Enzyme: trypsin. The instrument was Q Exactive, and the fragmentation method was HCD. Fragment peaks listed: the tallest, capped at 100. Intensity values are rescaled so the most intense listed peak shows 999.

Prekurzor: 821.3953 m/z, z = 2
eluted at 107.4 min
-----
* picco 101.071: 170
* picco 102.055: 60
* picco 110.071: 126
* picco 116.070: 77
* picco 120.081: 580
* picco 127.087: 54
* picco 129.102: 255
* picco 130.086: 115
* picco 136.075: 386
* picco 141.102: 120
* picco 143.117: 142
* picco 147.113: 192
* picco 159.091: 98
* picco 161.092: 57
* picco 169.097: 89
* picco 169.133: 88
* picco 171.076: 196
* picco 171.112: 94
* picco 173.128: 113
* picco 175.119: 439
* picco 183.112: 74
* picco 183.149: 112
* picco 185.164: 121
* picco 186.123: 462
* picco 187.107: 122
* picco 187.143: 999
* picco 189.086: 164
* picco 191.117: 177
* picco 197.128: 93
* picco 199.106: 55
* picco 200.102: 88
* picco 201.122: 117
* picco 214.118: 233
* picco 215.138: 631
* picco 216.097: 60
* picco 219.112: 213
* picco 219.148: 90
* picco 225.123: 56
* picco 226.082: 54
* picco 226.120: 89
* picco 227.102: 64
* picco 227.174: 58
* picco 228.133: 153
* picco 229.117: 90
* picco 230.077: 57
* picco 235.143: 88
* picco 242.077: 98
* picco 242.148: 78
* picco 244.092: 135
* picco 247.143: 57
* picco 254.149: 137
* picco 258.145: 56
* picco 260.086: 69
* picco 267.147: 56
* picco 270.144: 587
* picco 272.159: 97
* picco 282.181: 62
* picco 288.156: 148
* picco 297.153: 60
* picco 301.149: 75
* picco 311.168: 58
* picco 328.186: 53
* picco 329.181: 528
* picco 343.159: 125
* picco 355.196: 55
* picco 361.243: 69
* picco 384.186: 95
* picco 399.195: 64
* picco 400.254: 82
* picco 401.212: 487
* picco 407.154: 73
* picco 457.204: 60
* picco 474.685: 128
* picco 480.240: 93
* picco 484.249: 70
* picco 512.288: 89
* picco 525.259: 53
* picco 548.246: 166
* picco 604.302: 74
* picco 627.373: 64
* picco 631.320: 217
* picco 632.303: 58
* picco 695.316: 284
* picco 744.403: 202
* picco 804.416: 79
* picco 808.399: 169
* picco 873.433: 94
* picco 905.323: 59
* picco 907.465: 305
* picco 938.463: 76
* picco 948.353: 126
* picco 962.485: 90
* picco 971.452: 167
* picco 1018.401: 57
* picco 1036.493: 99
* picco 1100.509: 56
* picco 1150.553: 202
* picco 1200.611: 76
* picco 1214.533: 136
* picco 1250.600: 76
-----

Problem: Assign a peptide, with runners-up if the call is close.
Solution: TLNVNEYIFM[Oxidation]PER, confident, 99%

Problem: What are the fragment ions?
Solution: 175.12 -> y1, 401.21 -> y3, 548.25 -> y4, 695.32 -> y5, 808.40 -> y6, 971.45 -> y7, 1100.51 -> y8, 1214.53 -> y9, 215.14 -> b2, 329.18 -> b3, 384.19 -> y3-17, 484.25 -> y4-64, 631.32 -> y5-64, 744.40 -> y6-64, 907.47 -> y7-64, 1150.55 -> y9-64, 197.13 -> b2-18, 311.17 -> b3-18, 525.26 -> b5-17, 187.14 -> a2, 343.16 -> int. VNE, 407.15 -> int. NEY, 457.20 -> int. NVNE, 102.06 -> imm(E), 120.08 -> imm(F), 136.08 -> imm(Y)

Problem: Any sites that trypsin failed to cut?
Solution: Zero missed sites.

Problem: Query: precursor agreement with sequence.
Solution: The mass error is -6.6 ppm, as the calculated m/z is 821.4007.